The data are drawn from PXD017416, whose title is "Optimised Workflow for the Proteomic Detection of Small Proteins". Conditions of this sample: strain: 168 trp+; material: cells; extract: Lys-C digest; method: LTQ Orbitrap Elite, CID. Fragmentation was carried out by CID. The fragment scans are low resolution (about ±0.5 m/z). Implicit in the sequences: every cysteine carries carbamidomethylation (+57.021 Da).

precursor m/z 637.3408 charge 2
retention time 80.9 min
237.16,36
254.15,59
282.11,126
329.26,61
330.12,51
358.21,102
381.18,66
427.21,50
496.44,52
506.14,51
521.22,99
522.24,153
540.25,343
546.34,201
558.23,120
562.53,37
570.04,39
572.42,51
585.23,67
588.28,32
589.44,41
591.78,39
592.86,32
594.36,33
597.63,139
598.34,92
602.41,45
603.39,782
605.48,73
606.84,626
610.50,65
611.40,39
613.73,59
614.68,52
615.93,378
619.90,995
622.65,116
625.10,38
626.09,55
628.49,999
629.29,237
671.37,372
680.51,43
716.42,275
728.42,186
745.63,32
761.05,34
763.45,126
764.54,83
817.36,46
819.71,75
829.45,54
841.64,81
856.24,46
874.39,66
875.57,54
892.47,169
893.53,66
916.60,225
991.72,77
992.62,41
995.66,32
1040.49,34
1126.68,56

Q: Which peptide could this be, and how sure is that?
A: [Carbamyl]-SNISLIGPTGSGK
Assignment confidence: 85%
Not ruled out: anything else, probability 15%

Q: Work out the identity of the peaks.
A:
| m/z | ion |
|---|---|
| 358.21 | b3 |
| 427.21 | b4-H2O |
| 540.25 | b5-H2O |
| 546.34 | y6 |
| 558.23 | b5 |
| 572.42 | y12(2+) |
| 585.23 | y7-H2O |
| 603.39 | y7 |
| 628.49 | parent-H2O(2+) |
| 671.37 | b6 |
| 716.42 | y8 |
| 728.42 | b7 |
| 829.45 | y9 |
| 916.60 | y10 |
| 1126.68 | y12-NH3 |

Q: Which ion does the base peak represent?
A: m/z 628.49 is labelled parent-H2O(2+), which refers to the whole peptide after loss of water.

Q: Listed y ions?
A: y6, y7, y8, y9, y10 and y12.